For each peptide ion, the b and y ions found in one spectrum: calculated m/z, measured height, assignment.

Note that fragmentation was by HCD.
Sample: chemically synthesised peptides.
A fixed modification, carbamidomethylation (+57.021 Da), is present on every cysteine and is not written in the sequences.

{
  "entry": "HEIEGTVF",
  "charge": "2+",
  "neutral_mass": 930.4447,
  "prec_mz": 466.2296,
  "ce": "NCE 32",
  "peaks": {"166.086": [100, "y1"], "265.155": [6, "y2"], "267.109": [37, "b2"], "380.193": [18, "b3"], "509.235": [13, "b4"], "566.257": [7, "b5"], "667.305": [24, "b6"]}
}

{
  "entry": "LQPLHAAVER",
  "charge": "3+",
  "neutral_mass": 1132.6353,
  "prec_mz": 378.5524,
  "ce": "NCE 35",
  "peaks": {"175.119": [38, "y1"], "242.150": [16, "b2"], "304.162": [6, "y2"], "341.685": [100, "y6++"], "398.227": [12, "y7++"], "403.230": [20, "y3"], "446.754": [12, "y8++"], "474.267": [46, "y4"], "545.304": [94, "y5"], "682.363": [44, "y6"], "795.447": [13, "y7"]}
}

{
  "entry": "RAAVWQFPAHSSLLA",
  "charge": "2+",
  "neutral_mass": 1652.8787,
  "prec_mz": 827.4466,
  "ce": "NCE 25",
  "peaks": {"203.139": [4, "y2"], "299.183": [1, "b3"], "398.251": [10, "b4"], "430.232": [2, "b7++"], "490.287": [3, "y5"], "514.277": [1, "b9++"], "582.807": [32, "b10++"], "584.330": [7, "b5"], "626.323": [38, "b11++"], "627.346": [17, "y6"], "669.839": [60, "b12++"], "698.383": [2, "y7"], "712.389": [51, "b6"], "726.381": [100, "b13++"], "782.923": [81, "b14++"], "795.436": [19, "y8"], "859.457": [40, "b7"], "942.504": [6, "y9"], "956.510": [3, "b8"], "1027.547": [23, "b9"], "1070.563": [1, "y10"], "1164.606": [10, "b10"], "1251.638": [1, "b11"], "1256.642": [3, "y11"], "1451.754": [1, "b13"]}
}

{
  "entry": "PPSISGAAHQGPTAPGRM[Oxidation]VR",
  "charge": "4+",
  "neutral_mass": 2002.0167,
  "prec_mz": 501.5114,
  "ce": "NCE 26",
  "peaks": {"175.119": [1, "y1"], "195.113": [1, "b2"], "366.203": [1, "y6++"], "395.229": [1, "b4"], "395.877": [1, "y11+++"], "401.721": [1, "y7++"], "409.711": [18, "b9++"], "441.563": [9, "y12+++"], "465.242": [1, "y13+++"], "473.741": [19, "b10++"], "488.921": [1, "y14+++"], "500.771": [14, "y9++"], "502.251": [100, "b11++"], "507.928": [3, "y15+++"], "529.282": [48, "y10++"], "536.939": [11, "y16+++"], "574.634": [8, "y17+++"], "593.311": [35, "y11++"], "603.644": [20, "y18+++"], "610.309": [4, "b19+++"], "610.320": [4, "b7"], "635.995": [57, "y19+++"], "636.820": [1, "b14++"], "661.841": [6, "y12++"], "681.357": [14, "b8"], "697.359": [1, "y13++"], "761.389": [4, "y15++"], "804.905": [11, "y16++"], "818.416": [5, "b9"], "861.447": [3, "y17++"], "904.963": [3, "y18++"]}
}

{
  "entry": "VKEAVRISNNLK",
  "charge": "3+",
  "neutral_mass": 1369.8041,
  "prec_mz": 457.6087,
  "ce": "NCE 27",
  "peaks": {"147.113": [3, "y1"], "228.171": [4, "b2"], "260.197": [1, "y2"], "342.214": [1, "b6++"], "357.213": [1, "b3"], "472.288": [2, "y8++"], "507.806": [10, "y9++"], "556.315": [5, "b10++"], "572.328": [100, "y10++"], "575.315": [1, "y5"], "612.857": [2, "b11++"], "636.375": [46, "y11++"], "688.399": [1, "y6"], "1111.622": [1, "b10"]}
}

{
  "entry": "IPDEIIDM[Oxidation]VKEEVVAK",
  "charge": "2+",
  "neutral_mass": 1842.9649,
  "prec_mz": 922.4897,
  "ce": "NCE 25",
  "peaks": {"147.113": [11, "y1"], "211.144": [4, "b2"], "218.150": [24, "y2"], "317.218": [21, "y3"], "326.171": [5, "b3"], "416.287": [8, "y4"], "455.214": [28, "b4"], "545.329": [6, "y5"], "568.298": [35, "b5"], "638.844": [4, "y11++"], "674.372": [13, "y6"], "681.382": [21, "b6"], "695.387": [5, "y12++"], "714.850": [6, "b12++"], "759.908": [30, "y13++"], "764.384": [12, "b13++"], "796.409": [19, "b7"], "802.467": [9, "y7"], "813.918": [15, "b14++"], "817.421": [41, "y14++"], "849.437": [21, "b15++"], "865.948": [100, "y15++"], "901.535": [11, "y8"], "943.444": [5, "b8"], "1042.513": [13, "b9"], "1048.571": [14, "y9"], "1163.598": [29, "y10"], "1170.608": [4, "b10"], "1276.682": [31, "y11"], "1299.650": [6, "b11"], "1389.766": [10, "y12"], "1428.693": [9, "b12"], "1527.761": [17, "b13"], "1626.829": [17, "b14"], "1633.835": [9, "y14"], "1697.867": [6, "b15"]}
}

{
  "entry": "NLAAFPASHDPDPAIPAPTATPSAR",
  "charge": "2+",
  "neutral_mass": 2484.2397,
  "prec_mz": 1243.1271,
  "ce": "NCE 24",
  "peaks": {"175.119": [7, "y1"], "228.134": [4, "b2"], "299.171": [7, "b3"], "370.208": [13, "b4"], "430.241": [12, "y4"], "517.277": [11, "b5"], "531.289": [5, "y5"], "602.326": [2, "y6"], "685.367": [2, "b7"], "772.399": [3, "b8"], "800.426": [13, "y8"], "857.431": [2, "y17++"], "900.947": [2, "y18++"], "909.458": [10, "b9"], "968.516": [77, "y10"], "984.992": [57, "y20++"], "1024.485": [48, "b10"], "1058.526": [18, "y21++"], "1081.600": [7, "y11"], "1094.045": [10, "y22++"], "1129.564": [10, "y23++"], "1186.106": [3, "y24++"], "1236.564": [83, "b12"], "1249.690": [100, "y13"], "1404.654": [4, "b14"], "1461.770": [45, "y15"], "1517.738": [37, "b15"], "1576.797": [9, "y16"], "1685.828": [5, "b17"], "1713.855": [6, "y17"], "1800.887": [3, "y18"], "1968.977": [8, "y20"]}
}

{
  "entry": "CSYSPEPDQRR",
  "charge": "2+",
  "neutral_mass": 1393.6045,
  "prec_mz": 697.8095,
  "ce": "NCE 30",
  "peaks": {"175.119": [51, "y1"], "248.070": [13, "b2"], "336.183": [15, "y5++"], "411.133": [23, "b3"], "449.230": [19, "y7++"], "459.279": [100, "y3"], "492.746": [12, "y8++"], "498.165": [14, "b4"], "671.358": [38, "y5"], "936.340": [16, "b8"]}
}

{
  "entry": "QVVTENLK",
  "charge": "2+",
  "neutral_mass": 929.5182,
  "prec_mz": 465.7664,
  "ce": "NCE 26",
  "peaks": {"147.113": [9, "y1"], "228.134": [12, "b2"], "260.197": [5, "y2"], "302.669": [5, "y5++"], "327.203": [2, "b3"], "352.203": [17, "y6++"], "374.240": [12, "y3"], "401.737": [1, "y7++"], "503.282": [24, "y4"], "557.293": [3, "b5"], "604.330": [100, "y5"], "703.398": [87, "y6"], "784.420": [1, "b7"], "802.467": [5, "y7"]}
}

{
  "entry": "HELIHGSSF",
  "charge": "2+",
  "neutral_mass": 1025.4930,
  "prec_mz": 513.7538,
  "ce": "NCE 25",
  "peaks": {"166.086": [24, "y1"], "253.118": [35, "y2"], "267.109": [42, "b2"], "315.672": [25, "b5++"], "340.150": [5, "y3"], "344.182": [33, "b6++"], "380.193": [15, "b3"], "387.698": [100, "b7++"], "397.172": [13, "y4"], "431.214": [93, "b8++"], "493.277": [40, "b4"], "534.231": [38, "y5"], "630.336": [40, "b5"], "647.315": [6, "y6"], "687.357": [9, "b6"], "760.399": [47, "y7"], "774.389": [12, "b7"], "861.421": [7, "b8"], "889.441": [45, "y8"]}
}

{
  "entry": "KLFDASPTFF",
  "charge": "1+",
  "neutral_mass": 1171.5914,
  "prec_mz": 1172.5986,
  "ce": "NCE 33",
  "peaks": {"166.086": [2, "y1"], "242.186": [6, "b2"], "313.155": [22, "y2"], "389.255": [20, "b3"], "414.202": [4, "y3"], "504.282": [40, "b4"], "511.255": [60, "y4"], "575.319": [33, "b5"], "598.287": [14, "y5"], "662.351": [100, "b6"], "759.404": [6, "b7"], "860.451": [17, "b8"], "1007.520": [30, "b9"]}
}

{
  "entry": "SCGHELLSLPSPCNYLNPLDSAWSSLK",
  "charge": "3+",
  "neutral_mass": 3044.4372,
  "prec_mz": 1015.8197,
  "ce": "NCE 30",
  "peaks": {"147.113": [5, "y1"], "260.197": [4, "y2"], "347.229": [8, "y3"], "434.261": [18, "y4"], "442.150": [6, "b4"], "552.290": [14, "y10++"], "571.193": [19, "b5"], "609.312": [4, "y11++"], "620.340": [15, "y5"], "684.277": [33, "b6"], "776.848": [1, "b14++"], "778.409": [21, "y7"], "797.361": [41, "b7"], "858.379": [12, "b15++"], "884.393": [28, "b8"], "893.436": [24, "y8"], "932.949": [18, "y16++"], "971.943": [1, "b17++"], "976.465": [1, "y17++"], "997.477": [43, "b9"], "1006.520": [9, "y9"], "1024.991": [9, "y18++"], "1081.533": [1, "y19++"], "1094.530": [3, "b10"], "1103.573": [100, "y10"], "1181.562": [14, "b11"], "1217.616": [43, "y11"], "1330.700": [21, "y12"], "1493.763": [5, "y13"], "1607.806": [3, "y14"], "1864.890": [1, "y16"]}
}

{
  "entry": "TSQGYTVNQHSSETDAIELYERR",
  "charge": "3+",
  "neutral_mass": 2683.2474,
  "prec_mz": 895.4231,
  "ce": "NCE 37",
  "peaks": {"166.114": [18, "y2++"], "175.119": [76, "y1"], "331.220": [44, "y2"], "374.167": [34, "b4"], "525.291": [45, "y8++"], "784.881": [60, "y13++"], "853.411": [80, "y14++"], "917.440": [31, "y15++"], "974.461": [100, "y16++"], "1023.996": [44, "y17++"], "1049.574": [48, "y8"], "1074.519": [57, "y18++"], "1156.051": [43, "y19++"], "1184.562": [61, "y20++"], "1248.591": [19, "y21++"]}
}